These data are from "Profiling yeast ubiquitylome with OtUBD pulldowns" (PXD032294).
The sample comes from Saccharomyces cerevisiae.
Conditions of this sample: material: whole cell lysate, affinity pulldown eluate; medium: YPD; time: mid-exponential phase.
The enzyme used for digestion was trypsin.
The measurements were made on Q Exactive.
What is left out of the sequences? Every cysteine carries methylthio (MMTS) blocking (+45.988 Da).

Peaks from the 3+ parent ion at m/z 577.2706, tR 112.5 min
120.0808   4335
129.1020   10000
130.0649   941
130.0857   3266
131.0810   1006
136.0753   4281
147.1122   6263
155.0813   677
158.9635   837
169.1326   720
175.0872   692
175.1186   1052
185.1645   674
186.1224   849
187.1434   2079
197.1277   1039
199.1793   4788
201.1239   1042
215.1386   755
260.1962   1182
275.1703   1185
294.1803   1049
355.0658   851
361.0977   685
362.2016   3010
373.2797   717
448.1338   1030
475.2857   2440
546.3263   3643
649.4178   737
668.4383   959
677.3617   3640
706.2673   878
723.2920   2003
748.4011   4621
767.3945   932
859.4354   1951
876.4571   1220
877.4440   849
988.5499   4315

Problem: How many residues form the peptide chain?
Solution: Its length is 16 residues.

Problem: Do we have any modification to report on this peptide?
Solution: None to report.

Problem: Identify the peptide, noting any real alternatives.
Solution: KFPCNSMQAMALSGAK
How sure: confident

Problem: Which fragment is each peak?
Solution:
mz,ion
120.0808,F immonium
129.1020,y1-H2O
130.0857,y1-NH3
147.1122,y1
201.1239,y2-NH3
275.1703,y3
361.0977,PCN internal
362.2016,y4
475.2857,y5
546.3263,y6
677.3617,y7
706.2673,b6-NH3
723.2920,b6
748.4011,y8
859.4354,y9-NH3
876.4571,y9

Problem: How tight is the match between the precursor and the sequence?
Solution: Theoretical m/z 577.2679; mass error +4.6 ppm.